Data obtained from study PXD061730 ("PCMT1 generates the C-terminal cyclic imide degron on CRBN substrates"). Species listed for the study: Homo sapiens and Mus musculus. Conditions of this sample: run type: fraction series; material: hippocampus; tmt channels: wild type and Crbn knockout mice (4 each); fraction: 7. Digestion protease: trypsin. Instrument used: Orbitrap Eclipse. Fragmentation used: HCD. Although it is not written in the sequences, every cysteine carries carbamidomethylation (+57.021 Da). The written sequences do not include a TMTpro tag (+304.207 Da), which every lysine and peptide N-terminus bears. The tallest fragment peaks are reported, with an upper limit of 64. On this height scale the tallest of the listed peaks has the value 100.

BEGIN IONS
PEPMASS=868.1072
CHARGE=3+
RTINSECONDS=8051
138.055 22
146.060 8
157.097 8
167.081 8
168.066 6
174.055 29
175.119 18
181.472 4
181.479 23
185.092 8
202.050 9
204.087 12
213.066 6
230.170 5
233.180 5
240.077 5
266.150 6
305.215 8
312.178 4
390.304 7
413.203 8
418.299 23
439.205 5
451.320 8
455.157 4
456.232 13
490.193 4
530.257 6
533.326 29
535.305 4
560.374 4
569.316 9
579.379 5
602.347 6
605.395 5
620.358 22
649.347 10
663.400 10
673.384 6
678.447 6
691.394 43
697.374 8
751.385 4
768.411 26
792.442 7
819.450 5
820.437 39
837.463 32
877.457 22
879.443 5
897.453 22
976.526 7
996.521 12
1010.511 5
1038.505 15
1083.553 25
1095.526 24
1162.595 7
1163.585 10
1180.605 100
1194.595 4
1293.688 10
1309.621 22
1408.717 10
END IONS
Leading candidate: IDSAEW[Dioxidation]GVDLPSVEAQLGSHR
Estimated probability: 0.90
Runners-up: none
Error: +0.1 ppm
Matched intensity: 70%
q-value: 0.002
From protein: Plectin (Plec, Q9QXS1)
Position in protein: 684-704
Taxon: Mus musculus
Residues whose order the peaks leave open: G18-S19
Fragment assignments:
- y(1), 175.12
- y(2), 312.18
- y(4), 456.23
- y(5), 569.32
- y(6), 697.37
- y(7), 768.41
- y(8), 897.45
- y(9), 996.52
- y(10), 1083.55
- y(11), 1180.61
- y(12), 1293.69
- y(13), 1408.72
- b(1), 418.30
- b(2), 533.33
- b(3), 620.36
- b(4), 691.39
- b(5), 820.44
- b(6), 1038.51
- b(7), 1095.53
- b(8), 1194.60
- b(9), 1309.62
- y(4)-NH3, 439.21
- y(7)-NH3, 751.39
- y(8)-H2O, 879.44
- y(11)-H2O, 1162.60
- y(11)-NH3, 1163.59
- b(3)-H2O, 602.35
- b(4)-H2O, 673.38
- a(1), 390.30
- a(4), 663.40
- a(5), 792.44
- a(6), 1010.51
- int. GV, 157.10
- int. PS-H2O, 167.08
- int. PS, 185.09
- int. DLPS, 413.20
- int. W[Dioxidation]GVD, 490.19
- whole tag, 305.22